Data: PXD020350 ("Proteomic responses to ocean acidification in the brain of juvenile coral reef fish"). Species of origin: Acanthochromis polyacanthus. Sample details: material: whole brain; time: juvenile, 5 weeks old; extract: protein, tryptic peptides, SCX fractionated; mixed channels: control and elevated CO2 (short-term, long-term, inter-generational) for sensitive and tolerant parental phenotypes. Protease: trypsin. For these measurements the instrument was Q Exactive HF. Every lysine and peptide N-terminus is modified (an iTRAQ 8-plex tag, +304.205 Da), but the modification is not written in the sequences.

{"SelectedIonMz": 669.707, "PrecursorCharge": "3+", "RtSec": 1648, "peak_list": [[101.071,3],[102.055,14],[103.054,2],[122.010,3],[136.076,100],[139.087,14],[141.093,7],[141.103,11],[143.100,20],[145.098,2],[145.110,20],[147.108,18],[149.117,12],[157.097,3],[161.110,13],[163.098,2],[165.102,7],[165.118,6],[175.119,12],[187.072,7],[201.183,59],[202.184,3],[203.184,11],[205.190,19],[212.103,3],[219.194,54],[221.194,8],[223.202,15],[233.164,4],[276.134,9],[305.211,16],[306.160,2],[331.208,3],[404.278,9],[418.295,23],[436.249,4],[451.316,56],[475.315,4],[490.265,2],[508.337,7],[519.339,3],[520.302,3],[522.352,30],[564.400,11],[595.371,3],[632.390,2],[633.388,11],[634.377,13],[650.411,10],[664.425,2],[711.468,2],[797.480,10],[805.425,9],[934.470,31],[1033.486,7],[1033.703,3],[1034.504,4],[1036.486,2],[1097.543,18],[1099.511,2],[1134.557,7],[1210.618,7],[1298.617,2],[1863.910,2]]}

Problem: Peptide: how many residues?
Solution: Length: 12 residues.

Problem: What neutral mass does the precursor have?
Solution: 2006.099 Da, i.e. (m/z − 1.00728) × 3.

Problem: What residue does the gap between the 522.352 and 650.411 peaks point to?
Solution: Delta = 128.059; match: glutamine (Q) (residue mass 128.059).

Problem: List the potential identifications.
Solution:
1) ITDGNEYLFQAK (near certain)

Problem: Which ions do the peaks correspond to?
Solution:
mz,ion
451.32,y1+
522.35,y2+
650.41,y3+
797.48,y4+
418.30,b1+
519.34,b2+
634.38,b3+
805.43,b5+
934.47,b6+
1097.54,b7+
1210.62,b8+
633.39,y3-NH3+
276.13,int. FQ
101.07,immonium Q
102.06,immonium E
136.08,immonium Y
305.21,intact tag